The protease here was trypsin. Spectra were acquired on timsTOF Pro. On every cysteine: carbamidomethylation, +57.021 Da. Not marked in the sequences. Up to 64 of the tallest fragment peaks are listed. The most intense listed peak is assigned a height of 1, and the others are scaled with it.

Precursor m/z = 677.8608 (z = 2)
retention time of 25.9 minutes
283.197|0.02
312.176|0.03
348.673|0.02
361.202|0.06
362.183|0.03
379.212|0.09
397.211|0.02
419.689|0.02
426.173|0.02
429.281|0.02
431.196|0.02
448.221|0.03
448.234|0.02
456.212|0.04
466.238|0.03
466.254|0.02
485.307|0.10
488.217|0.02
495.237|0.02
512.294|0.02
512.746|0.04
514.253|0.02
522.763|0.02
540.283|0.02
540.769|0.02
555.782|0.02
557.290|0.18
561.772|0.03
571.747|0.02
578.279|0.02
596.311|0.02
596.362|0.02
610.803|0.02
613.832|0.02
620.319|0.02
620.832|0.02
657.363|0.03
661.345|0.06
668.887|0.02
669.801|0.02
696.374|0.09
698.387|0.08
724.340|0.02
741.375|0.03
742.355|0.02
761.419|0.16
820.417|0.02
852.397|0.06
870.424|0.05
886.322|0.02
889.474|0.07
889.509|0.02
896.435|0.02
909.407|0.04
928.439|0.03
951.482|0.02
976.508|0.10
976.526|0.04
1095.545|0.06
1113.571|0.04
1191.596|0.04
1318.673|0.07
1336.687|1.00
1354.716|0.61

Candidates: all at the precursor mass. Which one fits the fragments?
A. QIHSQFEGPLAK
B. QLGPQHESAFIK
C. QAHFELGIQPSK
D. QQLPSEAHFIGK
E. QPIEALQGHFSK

A. Matched b and y ions stand at 12 for A, 4 for B, 1 for C, 1 for D and 1 for E.

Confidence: 99%
Fragment ions:
485.307 y5
761.419 y7 +FE
889.474 y8 +Q
976.508 y9 +S
1113.571 y10 +H
557.290 y10++
613.832 y11++ +I
379.212 b3 +QIH
466.238 b4 +S
741.375 b6 +QF
870.424 b7 +E
512.746 b9++ +GP
1095.545 y10-H2O
361.202 b3-H2O
362.183 b3-NH3
448.234 b4-H2O
724.340 b6-NH3
852.397 b7-H2O
909.407 b8-H2O
1191.596 b11-NH3
1354.716 precursor
397.211 int. EGPL
431.196 int. FEGP